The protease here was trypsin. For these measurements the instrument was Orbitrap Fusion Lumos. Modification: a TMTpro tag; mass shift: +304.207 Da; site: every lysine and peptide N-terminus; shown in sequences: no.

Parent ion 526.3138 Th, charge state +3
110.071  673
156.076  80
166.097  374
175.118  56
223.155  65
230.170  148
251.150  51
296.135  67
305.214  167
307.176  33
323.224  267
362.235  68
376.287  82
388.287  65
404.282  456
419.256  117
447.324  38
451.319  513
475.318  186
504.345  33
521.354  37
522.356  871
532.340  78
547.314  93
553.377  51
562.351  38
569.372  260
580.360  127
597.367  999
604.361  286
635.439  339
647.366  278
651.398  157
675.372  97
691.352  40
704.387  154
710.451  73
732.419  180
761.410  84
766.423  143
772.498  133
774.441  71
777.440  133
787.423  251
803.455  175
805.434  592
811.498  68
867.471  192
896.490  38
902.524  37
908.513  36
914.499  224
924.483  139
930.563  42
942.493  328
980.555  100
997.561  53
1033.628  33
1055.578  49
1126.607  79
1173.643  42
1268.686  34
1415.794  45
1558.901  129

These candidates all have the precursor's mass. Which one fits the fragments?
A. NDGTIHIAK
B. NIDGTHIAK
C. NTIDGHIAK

Final answer: B, NIDGTHIAK.

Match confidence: 0.99
What each peak is:
- Imm-H, 110.071
- int. HI-CO, 223.155
- int. HI, 251.150
- int. GTH, 296.135
- whole tag, 305.214
- b1+, 419.256
- y1+, 451.319
- a2+, 504.345
- y2+, 522.356
- b2+, 532.340
- y3+, 635.439
- b3+, 647.366
- b4+, 704.387
- y4+, 772.498
- a5+, 777.440
- b5-H2O+, 787.423
- b5+, 805.434
- a6+, 914.499
- b6-H2O+, 924.483
- y6+, 930.563
- b6+, 942.493
- b7+, 1055.578
- b8+, 1126.607